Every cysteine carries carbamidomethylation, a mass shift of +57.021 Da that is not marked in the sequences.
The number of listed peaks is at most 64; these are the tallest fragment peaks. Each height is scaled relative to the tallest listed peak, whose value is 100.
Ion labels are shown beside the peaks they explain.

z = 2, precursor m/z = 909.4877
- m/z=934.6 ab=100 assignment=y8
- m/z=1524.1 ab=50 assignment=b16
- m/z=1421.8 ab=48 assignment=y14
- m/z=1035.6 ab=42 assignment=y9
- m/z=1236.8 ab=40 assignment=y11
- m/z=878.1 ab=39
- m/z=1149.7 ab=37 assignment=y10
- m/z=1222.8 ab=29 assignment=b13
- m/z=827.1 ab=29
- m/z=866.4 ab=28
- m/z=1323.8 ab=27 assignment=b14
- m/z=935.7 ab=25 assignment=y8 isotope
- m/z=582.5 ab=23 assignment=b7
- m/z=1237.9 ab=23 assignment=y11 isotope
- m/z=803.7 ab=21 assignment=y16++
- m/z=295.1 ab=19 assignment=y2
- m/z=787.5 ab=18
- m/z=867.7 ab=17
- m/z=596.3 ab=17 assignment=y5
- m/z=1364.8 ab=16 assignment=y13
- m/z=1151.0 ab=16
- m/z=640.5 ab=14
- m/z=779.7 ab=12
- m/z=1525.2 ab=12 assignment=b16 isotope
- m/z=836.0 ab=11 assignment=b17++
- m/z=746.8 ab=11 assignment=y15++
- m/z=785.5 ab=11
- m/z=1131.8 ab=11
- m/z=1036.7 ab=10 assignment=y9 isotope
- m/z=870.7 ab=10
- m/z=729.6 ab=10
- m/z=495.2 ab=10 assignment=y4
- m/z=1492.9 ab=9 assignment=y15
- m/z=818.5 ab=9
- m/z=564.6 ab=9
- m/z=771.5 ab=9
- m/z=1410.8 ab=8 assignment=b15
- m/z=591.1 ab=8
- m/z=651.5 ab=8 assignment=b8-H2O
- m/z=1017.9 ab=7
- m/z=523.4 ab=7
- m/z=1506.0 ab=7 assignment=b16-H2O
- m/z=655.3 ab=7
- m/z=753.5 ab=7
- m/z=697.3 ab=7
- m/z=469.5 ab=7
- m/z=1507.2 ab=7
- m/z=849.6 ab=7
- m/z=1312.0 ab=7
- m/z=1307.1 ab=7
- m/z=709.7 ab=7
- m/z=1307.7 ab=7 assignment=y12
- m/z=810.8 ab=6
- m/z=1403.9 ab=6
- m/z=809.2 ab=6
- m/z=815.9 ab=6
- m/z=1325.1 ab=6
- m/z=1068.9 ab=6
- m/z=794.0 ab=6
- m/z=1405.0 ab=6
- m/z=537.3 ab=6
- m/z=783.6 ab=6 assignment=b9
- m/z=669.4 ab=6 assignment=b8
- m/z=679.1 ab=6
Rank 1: VILAGGASNTPKLTSLM(+15.99)E - 0.99
Modifications: oxidation on M17
Calculated mass: 1816.9605 Da
Precursor error: +0.2 ppm
Explained intensity: 62%
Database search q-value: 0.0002
Measured neutral mass: 1816.961 Da
Order not shown by the fragments: V1-I2, P11-L13

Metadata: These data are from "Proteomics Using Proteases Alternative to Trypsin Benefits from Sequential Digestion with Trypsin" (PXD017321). The biological source of the sample is Schizosaccharomyces pombe OY26. Experimental condition: strain: oy26; material: whole cell lysate; extract: in-gel digest with GluC. The digesting enzyme was Glu-C. Spectra were acquired by CID fragmentation; the instrument was LTQ Orbitrap Elite. Expect fragment mass errors of up to 0.5 m/z.